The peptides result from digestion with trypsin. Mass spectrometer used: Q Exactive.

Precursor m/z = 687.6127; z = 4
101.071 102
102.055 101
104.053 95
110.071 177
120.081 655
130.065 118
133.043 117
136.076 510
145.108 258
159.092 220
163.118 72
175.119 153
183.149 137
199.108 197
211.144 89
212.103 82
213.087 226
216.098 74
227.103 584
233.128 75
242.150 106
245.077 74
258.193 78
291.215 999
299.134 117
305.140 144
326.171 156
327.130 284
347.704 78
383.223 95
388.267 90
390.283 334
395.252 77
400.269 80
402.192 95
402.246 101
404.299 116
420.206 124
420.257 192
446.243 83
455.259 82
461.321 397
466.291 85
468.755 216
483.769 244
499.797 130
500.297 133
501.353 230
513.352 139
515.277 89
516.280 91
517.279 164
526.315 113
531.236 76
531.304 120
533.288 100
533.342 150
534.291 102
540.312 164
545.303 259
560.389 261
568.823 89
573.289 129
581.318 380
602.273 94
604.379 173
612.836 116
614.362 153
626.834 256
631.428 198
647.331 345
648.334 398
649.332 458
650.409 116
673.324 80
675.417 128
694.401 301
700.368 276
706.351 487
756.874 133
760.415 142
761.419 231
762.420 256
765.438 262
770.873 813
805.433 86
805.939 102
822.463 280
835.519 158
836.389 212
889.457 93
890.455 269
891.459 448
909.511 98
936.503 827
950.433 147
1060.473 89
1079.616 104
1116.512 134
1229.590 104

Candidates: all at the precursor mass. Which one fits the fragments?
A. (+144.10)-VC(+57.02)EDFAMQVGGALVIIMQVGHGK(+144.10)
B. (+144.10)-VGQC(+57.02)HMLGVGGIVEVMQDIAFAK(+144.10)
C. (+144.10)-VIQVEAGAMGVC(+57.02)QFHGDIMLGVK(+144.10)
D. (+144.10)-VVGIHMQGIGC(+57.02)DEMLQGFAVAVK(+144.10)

Answer: D

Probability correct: 0.99
Labelled peaks: 101.071 is immonium Q | 102.055 is immonium E | 104.053 is immonium M | 110.071 is immonium H | 120.081 is immonium F | 133.043 is immonium C(cam) | 145.108 is whole tag | 242.150 is internal AVA | 291.215 is y1 | 390.283 is y2 | 400.269 is b3 | 446.243 is internal LQGF | 455.259 is b7 2+ | 461.321 is y3 | 483.769 is b8 2+ | 513.352 is b4 | 531.304 is b9-H2O 2+ | 540.312 is b9 2+ | 560.389 is y4 | 568.823 is b10 2+ | 631.428 is y5 | 650.409 is b5 | 706.351 is b12 2+ | 770.873 is b13 2+ | 835.519 is y7 | 836.389 is b14 2+ | 891.459 is y15 2+ | 909.511 is b7 | 1079.616 is b9